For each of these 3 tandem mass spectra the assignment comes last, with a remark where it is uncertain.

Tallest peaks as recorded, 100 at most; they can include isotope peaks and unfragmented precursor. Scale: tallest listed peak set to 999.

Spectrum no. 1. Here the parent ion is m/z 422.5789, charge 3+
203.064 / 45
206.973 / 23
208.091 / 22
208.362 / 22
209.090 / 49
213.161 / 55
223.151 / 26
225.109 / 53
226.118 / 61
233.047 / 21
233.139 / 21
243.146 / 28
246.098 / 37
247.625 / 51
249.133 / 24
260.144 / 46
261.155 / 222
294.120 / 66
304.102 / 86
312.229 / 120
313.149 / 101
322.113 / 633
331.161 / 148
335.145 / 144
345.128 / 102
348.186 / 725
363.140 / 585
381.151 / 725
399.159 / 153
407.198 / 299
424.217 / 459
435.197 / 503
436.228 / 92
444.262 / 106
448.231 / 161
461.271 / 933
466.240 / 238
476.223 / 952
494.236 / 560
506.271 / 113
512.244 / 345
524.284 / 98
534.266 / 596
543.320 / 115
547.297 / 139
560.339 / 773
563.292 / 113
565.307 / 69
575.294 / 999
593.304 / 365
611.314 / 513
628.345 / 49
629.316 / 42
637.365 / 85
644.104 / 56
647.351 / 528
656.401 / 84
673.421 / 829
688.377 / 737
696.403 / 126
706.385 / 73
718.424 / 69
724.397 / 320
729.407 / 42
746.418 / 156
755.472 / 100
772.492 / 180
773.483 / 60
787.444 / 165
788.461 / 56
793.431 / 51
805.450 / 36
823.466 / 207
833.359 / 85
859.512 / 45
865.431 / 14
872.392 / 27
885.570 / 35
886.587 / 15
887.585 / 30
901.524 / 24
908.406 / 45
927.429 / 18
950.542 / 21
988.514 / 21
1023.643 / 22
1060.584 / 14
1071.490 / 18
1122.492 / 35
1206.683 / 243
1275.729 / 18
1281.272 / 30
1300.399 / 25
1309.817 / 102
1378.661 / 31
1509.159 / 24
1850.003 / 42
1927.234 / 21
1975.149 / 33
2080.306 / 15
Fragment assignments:
m/z 213.161: IV internal
m/z 243.146: y2-H2O
m/z 247.625: b5^2
m/z 261.155: y2
m/z 312.229: VLV internal
m/z 331.161: y3-NH3
m/z 348.186: y3
m/z 363.140: b4-H2O
m/z 381.151: b4
m/z 461.271: y4
m/z 466.240: a5
m/z 476.223: b5-H2O
m/z 494.236: b5
m/z 543.320: y5-NH3
m/z 560.339: y5
m/z 565.307: a6
m/z 575.294: b6-H2O
m/z 593.304: b6
m/z 656.401: y6-NH3
m/z 673.421: y6
m/z 688.377: b7-H2O
m/z 706.385: b7
m/z 755.472: y7-NH3
m/z 772.492: y7
m/z 787.444: b8-H2O
m/z 805.450: b8
m/z 885.570: y8
Interpretation: S(-18.01)SSHIVLVISNK
P(correct): 30%
Other candidates: SS(-18.01)SHIVLVISNK [30%]; SSS(-18.01)HIVLVISNK [30%]
Same sequence; the site is what is uncertain.
From protein: Trifunctional purine biosynthetic protein adenosine-3 (Gart, Q64737)

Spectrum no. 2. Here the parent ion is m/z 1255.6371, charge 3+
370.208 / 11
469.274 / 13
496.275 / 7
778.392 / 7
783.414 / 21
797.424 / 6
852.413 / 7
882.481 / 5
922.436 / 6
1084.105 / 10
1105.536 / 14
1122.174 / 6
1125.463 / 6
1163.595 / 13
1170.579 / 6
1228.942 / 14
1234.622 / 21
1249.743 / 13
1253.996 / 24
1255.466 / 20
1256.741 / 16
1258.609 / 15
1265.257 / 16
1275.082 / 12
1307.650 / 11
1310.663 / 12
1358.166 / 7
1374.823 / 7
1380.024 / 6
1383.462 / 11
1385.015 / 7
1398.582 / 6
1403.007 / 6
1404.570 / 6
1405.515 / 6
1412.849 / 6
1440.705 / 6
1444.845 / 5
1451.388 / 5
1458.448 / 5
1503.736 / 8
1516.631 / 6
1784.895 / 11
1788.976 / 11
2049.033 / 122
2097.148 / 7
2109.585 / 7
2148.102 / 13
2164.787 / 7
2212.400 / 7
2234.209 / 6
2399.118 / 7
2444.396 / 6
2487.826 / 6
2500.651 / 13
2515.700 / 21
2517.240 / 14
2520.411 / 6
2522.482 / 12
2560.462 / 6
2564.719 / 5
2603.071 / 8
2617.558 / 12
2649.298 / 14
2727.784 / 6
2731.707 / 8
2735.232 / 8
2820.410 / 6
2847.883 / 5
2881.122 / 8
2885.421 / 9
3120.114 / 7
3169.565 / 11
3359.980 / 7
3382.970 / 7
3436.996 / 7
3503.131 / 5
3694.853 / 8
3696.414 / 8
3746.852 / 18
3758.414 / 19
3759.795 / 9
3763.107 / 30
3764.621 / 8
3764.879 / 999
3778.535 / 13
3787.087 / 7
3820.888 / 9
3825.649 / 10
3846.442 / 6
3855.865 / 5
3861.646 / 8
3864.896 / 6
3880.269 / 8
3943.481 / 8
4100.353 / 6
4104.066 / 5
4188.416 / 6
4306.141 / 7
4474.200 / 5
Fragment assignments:
m/z 370.208: b4
m/z 469.274: b5
m/z 783.414: b7
m/z 852.413: y7
m/z 882.481: b8
m/z 1163.595: y10
m/z 1310.663: y11
m/z 2049.033: y18
m/z 2148.102: y19
m/z 2649.298: y24
m/z 3764.879: prec
Interpretation: AAQVVQWVSFADSDIVPPASTWVFPTLGIM(+15.99)HHNK
P(correct): 60%
Other candidates: anything else [40%]

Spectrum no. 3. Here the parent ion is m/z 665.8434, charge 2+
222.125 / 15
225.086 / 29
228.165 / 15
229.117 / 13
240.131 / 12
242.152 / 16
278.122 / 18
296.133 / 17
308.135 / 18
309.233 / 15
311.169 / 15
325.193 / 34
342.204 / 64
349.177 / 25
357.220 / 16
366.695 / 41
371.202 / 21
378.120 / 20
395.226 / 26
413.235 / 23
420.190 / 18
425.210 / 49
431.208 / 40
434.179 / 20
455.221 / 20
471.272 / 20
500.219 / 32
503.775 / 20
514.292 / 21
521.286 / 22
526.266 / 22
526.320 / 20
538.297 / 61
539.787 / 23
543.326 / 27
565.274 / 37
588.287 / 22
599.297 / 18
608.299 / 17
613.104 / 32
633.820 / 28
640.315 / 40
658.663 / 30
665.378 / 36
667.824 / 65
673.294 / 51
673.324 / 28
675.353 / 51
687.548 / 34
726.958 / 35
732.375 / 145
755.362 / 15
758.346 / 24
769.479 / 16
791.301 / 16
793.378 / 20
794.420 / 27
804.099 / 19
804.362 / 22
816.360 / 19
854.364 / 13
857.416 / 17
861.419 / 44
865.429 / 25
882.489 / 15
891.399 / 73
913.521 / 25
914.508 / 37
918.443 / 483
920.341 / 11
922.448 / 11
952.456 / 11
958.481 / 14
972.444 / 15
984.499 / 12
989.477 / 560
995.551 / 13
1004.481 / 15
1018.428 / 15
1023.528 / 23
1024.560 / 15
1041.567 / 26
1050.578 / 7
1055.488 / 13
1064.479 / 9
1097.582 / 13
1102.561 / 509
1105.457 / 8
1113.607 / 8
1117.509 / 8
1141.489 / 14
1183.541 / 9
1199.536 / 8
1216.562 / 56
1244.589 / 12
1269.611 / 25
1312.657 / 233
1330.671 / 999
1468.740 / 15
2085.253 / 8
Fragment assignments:
m/z 229.117: b2
m/z 342.204: b3
m/z 366.695: y6^2
m/z 395.226: b4-H2O
m/z 413.235: b4
m/z 425.210: y3
m/z 431.208: y7^2
m/z 526.266: b10-H2O^2
m/z 538.297: y4
m/z 599.297: b6
m/z 675.353: y5
m/z 732.375: y6
m/z 793.378: b8
m/z 861.419: y7
m/z 918.443: y8
m/z 972.444: y9-NH3
m/z 989.477: y9
m/z 1102.561: y10
m/z 1330.671: prec
Interpretation: EVLAGEGHLYSR
P(correct): 99%
Modifications: none
Molecular formula: C58H91N17O19
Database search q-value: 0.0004
From protein: Fatty acid synthase (Fasn, P19096)

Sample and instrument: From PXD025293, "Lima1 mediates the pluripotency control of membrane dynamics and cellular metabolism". Taxonomy: Mus musculus. The digestion used trypsin. The experiment used timsTOF Pro as its mass spectrometer. Fragment peaks have been charge-reduced to 1+ wherever their charge could be determined.